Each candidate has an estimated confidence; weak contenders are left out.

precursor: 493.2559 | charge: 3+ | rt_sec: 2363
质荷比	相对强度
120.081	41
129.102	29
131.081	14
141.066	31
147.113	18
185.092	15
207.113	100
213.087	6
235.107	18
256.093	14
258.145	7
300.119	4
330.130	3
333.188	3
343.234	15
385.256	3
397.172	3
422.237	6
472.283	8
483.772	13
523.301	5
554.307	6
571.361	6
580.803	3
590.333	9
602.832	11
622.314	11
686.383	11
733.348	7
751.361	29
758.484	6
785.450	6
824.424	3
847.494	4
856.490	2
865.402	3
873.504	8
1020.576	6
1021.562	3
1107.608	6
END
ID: GTDPSFDSSLKPVK
Confidence: confident
Formula: C65H104N16O23; Intensity explained: 42%; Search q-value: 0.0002; Protein: Roquin-1 (Rc3h1, Q4VGL6); Residues the ladder does not order: G1-D3, S8-K11, P12-V13
Matched peaks: 120.081 -> Imm-F; 129.102 -> y1-H2O; 131.081 -> a2; 141.066 -> b2-H2O; 147.113 -> y1; 256.093 -> b3-H2O; 300.119 -> internal-DPS; 343.234 -> y3; 554.307 -> y10++; 602.832 -> y11++; 758.484 -> y7; 873.504 -> y8; 1020.576 -> y9; 1107.608 -> y10

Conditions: The sample was prepared from Mus musculus. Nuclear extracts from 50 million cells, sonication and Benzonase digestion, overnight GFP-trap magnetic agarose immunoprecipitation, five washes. Experimental condition: material: nuclear extract; extract: GFP-trap immunoprecipitate. Proteolysis was carried out with trypsin. Setup: Q Exactive HF-X, HCD.